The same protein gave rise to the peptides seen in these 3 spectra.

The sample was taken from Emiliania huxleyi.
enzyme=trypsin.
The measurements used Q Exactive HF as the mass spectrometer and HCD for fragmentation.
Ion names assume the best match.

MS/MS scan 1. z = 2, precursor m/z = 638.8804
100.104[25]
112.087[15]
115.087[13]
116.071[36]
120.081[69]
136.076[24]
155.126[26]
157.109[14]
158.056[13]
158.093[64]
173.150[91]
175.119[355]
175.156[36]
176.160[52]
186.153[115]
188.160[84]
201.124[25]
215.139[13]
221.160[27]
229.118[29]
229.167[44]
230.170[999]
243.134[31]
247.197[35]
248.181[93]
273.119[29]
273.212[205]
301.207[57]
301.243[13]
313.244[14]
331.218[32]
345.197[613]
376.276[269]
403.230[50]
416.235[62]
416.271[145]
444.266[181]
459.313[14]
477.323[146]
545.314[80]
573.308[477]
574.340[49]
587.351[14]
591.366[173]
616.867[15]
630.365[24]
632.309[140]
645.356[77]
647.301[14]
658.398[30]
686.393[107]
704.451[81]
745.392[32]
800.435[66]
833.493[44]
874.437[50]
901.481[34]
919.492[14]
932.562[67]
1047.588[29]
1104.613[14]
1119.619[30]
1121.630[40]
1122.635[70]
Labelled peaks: 230.170 [tag ion], 345.197 [b1], 573.308 [b3], 376.276 [y1], 444.266 [b2], 591.366 [y3], 477.323 [y2], 416.271 [a2], 686.393 [b4], 704.451 [y4], 545.314 [a3], 932.562 [y6], 800.435 [b5], 574.340 [y3-NH3], 833.493 [y5], 901.481 [b6], 243.134 [int EI], 658.398 [a4], 229.118 [int VE], 201.124 [int VE-CO], 630.365 [precursor-NH3++], 459.313 [y2-H2O], 215.139 [int EI-CO]
Leading candidate: (tmt)-DVEINTK(tmt) 0.99

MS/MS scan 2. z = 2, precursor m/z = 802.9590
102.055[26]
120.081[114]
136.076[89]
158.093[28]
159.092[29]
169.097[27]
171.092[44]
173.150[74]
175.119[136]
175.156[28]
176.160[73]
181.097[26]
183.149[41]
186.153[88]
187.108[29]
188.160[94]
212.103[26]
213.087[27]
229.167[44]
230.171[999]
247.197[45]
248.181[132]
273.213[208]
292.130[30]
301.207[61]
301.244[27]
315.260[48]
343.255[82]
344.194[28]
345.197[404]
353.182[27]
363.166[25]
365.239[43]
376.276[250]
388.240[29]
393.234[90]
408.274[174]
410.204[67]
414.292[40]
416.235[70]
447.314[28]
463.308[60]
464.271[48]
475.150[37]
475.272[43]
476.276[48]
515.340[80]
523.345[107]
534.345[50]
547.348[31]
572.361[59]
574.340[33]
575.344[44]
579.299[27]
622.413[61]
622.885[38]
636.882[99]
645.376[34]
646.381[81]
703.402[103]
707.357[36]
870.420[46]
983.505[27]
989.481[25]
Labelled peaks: 230.171 [tag ion], 345.197 [b1], 376.276 [y1], 120.081 [immonium F], 523.345 [y2], 136.076 [immonium Y], 416.235 [b2], 622.413 [y3], 870.420 [b5], 707.357 [b4], 388.240 [a2], 579.299 [b3], 983.505 [b6], 363.166 [int AYQ]
Leading candidate: (tmt)-N(deam)AYQYIVFK(tmt) 0.99

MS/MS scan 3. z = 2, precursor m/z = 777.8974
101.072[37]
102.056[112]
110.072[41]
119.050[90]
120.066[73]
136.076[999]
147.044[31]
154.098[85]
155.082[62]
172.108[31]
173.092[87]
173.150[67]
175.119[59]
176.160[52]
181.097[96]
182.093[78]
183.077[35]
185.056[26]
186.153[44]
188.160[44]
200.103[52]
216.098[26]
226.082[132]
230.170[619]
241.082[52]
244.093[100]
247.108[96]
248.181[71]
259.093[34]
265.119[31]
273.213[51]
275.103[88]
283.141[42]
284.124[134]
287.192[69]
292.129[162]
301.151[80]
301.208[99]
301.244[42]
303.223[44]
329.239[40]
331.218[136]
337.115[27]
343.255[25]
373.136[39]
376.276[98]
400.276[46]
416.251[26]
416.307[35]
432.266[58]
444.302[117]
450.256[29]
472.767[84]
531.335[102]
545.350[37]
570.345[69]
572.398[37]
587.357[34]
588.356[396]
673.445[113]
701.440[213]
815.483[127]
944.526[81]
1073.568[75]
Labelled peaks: 136.076 [immonium Y], 230.170 [tag ion], 588.356 [b4], 701.440 [b5], 292.129 [int YQ], 331.218 [b1], 226.082 [int NE-H2O], 815.483 [b6], 444.302 [b2], 673.445 [a5], 102.056 [y1-H2O], 531.335 [b3], 244.093 [int NE], 173.092 [y2-H2O], 944.526 [b7], 301.151 [y3-H2O], 1073.568 [b8], 120.066 [y1], 570.345 [b4-H2O], 200.103 [int QA], 241.082 [int EE-H2O], 303.223 [a1], 373.136 [int NEE], 101.072 [immonium Q], 416.307 [a2], 259.093 [int EE], 172.108 [int QA-CO], 216.098 [int NE-CO]
Leading candidate: (tmt)-TLSGINEEYQAT 0.99

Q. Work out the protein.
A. Actin depolymerizing factor ADF/cofilin (ADF, R1D9G4).

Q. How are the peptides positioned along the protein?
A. NAYQYIVFK (22-30), DVEINTK (68-74), TLSGINEEYQAT (110-121).

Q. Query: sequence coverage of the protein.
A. 20% (28 of 138 residues).